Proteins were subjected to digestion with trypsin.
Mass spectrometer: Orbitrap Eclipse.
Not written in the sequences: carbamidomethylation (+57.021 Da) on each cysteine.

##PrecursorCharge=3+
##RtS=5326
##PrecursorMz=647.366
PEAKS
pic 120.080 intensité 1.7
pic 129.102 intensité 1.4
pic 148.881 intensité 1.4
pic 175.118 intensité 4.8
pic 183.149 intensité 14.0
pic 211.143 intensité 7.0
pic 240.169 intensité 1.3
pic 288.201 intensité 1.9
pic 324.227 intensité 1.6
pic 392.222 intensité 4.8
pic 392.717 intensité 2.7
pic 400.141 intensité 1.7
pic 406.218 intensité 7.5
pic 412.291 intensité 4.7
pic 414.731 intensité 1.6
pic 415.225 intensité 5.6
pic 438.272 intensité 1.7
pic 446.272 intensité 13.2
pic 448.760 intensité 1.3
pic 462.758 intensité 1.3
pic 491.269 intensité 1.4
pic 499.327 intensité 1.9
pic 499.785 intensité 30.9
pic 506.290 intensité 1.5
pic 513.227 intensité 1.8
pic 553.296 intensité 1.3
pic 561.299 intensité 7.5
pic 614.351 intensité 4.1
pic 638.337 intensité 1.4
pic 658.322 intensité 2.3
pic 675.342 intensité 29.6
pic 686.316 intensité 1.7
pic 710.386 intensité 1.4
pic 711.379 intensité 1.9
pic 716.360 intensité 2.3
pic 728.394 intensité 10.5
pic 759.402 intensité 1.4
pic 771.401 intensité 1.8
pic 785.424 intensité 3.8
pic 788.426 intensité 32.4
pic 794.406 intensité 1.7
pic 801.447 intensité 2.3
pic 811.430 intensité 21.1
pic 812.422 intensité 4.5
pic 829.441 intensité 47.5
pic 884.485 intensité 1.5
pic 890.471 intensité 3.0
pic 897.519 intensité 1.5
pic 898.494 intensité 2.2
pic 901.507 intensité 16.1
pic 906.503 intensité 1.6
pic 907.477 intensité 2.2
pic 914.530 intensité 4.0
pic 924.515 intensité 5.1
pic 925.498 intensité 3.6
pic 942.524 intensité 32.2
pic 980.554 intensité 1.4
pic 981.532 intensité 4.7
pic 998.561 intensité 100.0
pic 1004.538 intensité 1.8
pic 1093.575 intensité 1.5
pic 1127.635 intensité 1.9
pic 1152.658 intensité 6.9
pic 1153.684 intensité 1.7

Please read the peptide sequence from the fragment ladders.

Precursor: m/z 647.366; charge: 3+; neutral mass: 1939.076 Da.

Stepping through the y ions from the C-terminus, beginning from water plus a proton (19.018):
y1 175.118: +156.100 = R
y2 288.201: +113.083 = L/I
y4 446.272: +158.071 = maybe A + S, or G + T; order not shown
y5 561.299: +115.027 = D
y6 675.342: +114.043 = N
y7 788.426: +113.084 = L/I
y8 901.507: +113.081 = L/I
y9 998.561: +97.054 = P
From the end of the y ladder to the whole peptide (MH+): 941.52 = a stretch of undetermined residues

b ladder, starting at 1.007 for a proton, read from the N-terminus:
b? 412.291: +411.284 = a stretch of undetermined residues
b? 499.327: +87.036 = S
b? 614.351: +115.024 = D
b? 728.394: +114.043 = N
b? 829.441: +101.047 = T
b? 942.524: +113.083 = L/I
b? 1152.658: +210.134 = maybe L/I + P; order not shown

So far the sequence reads {411.284}SDNTLPLLND{158.071}LR, with masses in place of the unread parts. L = Leu or Ile.

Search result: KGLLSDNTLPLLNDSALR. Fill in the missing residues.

KGLL accounts for the 411.284 gap (calc. 411.285).
SA accounts for the 158.071 gap (calc. 158.069).
Peptide mass: 1939.074 Da (calculated).

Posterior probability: 0.99
Peak annotations:
175.118  y1
288.201  y2
446.272  y4
561.299  y5
675.342  y6
788.426  y7
901.507  y8
998.561  y9
499.785  y9^2
906.503  y17^2
412.291  b4
499.327  b5
614.351  b6
728.394  b7
829.441  b8
415.225  b8^2
942.524  b9
1152.658  b11
771.401  y7-NH3
884.485  y8-NH3
980.554  y9-H2O
981.532  y9-NH3
491.269  y9-NH3^2
710.386  b7-H2O
811.430  b8-H2O
812.422  b8-NH3
406.218  b8-H2O^2
924.515  b9-H2O
925.498  b9-NH3
462.758  b9-H2O^2
801.447  a8
914.530  a9
183.149  internal LP-CO
211.143  internal LP
324.227  internal LPL
438.272  internal PLLN
553.296  internal PLLND